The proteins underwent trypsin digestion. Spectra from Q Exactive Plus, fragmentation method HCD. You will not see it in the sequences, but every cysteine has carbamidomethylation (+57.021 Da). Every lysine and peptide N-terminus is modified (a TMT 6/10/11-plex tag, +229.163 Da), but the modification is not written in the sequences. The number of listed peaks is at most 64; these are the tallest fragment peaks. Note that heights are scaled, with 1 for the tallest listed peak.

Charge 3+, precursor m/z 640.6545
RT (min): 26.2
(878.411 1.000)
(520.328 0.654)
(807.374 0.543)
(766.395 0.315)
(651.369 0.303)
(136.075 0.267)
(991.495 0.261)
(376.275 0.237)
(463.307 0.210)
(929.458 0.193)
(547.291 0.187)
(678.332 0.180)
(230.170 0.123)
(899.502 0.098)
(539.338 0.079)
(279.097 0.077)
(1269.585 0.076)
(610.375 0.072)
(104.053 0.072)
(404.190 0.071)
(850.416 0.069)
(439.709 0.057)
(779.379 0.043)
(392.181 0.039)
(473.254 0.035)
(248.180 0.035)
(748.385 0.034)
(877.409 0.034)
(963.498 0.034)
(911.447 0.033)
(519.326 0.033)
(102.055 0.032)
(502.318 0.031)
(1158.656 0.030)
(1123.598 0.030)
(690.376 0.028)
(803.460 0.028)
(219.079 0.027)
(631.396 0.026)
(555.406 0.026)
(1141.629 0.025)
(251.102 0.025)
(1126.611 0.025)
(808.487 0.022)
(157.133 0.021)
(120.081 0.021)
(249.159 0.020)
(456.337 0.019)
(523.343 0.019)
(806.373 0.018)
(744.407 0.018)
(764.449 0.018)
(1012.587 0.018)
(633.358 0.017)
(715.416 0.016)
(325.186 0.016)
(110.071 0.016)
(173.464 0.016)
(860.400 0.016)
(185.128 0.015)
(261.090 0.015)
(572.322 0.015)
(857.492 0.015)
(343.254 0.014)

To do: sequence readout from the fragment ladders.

Precursor record: m/z 640.6545 | charge 3+ | neutral mass 1918.942 Da.

Here is the y series, read from the C-terminus and starting from water plus a proton (19.018):
y1 376.275: +357.257 = K(+229.16)
y2 463.307: +87.032 = S
y3 520.328: +57.021 = G
y4 651.369: +131.041 = M
y5 766.395: +115.026 = D
y6 929.458: +163.063 = Y
Remainder from the last y ion to MH+: 990.49 = a stretch of undetermined residues

For the b series, read from the N-terminus and start from a proton (1.007):
b? 547.291: +546.284 = a gap that may be M + W, after taking off the terminal +229.16 (this step gives no order)
b? 678.332: +131.041 = M
b? 807.374: +129.042 = E
b? 878.411: +71.037 = A
b? 991.495: +113.084 = L/I
b? 1269.585: +278.090 = a gap that may be D + Y, or F + M, or M + M(+15.99) (this step gives no order)

Putting the steps together: <gap 546.284>MEALYDMGSK. This is not a full sequence. Leu and Ile weigh the same, so both are written L.

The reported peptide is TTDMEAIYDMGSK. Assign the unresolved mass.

Gap 546.284 -> (tmt)-TTD (546.285)
Peptide mass: 1918.942 Da (calculated).

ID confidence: 99%
Annotated peaks: {"102.055": "Imm-E", "104.053": "Imm-M", "136.075": "Imm-Y", "157.133": "internal AI-CO", "185.128": "internal AI", "230.170": "intact tag", "251.102": "internal YD-CO", "261.090": "internal ME", "279.097": "internal YD", "376.275": "y1", "392.181": "internal IYD", "463.307": "y2", "502.318": "y3-H2O", "520.328": "y3", "547.291": "b3", "633.358": "y4-H2O", "651.369": "y4", "678.332": "b4", "748.385": "y5-H2O", "766.395": "y5", "779.379": "a5", "807.374": "b5", "850.416": "a6", "860.400": "b6-H2O", "878.411": "b6", "911.447": "y6-H2O", "929.458": "y6", "963.498": "a7", "991.495": "b7", "1269.585": "b9"}